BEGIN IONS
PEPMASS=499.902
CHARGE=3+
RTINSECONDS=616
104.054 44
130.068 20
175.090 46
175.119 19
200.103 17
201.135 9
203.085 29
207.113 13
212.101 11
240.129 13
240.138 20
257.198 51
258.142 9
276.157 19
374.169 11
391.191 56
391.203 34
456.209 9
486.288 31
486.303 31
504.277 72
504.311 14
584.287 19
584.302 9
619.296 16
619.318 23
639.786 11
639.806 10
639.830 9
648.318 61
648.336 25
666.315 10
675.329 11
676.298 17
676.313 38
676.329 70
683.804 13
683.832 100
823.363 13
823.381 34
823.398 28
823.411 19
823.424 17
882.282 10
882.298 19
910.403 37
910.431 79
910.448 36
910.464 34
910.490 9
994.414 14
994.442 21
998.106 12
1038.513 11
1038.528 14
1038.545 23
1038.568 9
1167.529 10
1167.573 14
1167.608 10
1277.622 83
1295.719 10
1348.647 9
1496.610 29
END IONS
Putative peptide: MAQEKSFGDISER
Estimated confidence: 0.99
Mods: none | Intensity explained: 53% | Bonds covered: 11 of 12 | From protein: Polypeptide N-acetylgalactosaminyltransferase 6 (GALNT6, Q8NCL4) | Location: 453-465 | Taxon: Homo sapiens
Explained peaks:
ion	m/z
imm. M	104.054
a2	175.090
y1	175.119
internal-AQ	200.103
b2	203.085
internal-EK-H2O	240.138
internal-EK	258.142
y3-NH3	374.169
y3	391.191
y4	504.277
y10^2+	584.287
y5	619.296
y11-NH3^2+	639.806
y11^2+	648.318
b6	675.329
y6	676.329
y12^2+	683.832
y7	823.398
y8	910.431
b9	994.442
y9	1038.528
y10	1167.573
y11-H2O	1277.622
y12-H2O	1348.647

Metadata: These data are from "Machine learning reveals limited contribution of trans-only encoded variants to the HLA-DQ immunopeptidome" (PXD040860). Source species: Homo sapiens. Conditions of this sample: run type: fraction series; strain: IHW09004; material: HLA-homozygous B lymphoblastoid cells; medium: RPMI with 15% fetal bovine serum and sodium pyruvate; extract: HLA-DQ-bound peptides (SPVL3 antibody affinity eluate); fraction: RP-HPLC fraction 17. Protease digestion: not performed. The measurements were made on TripleTOF 5600.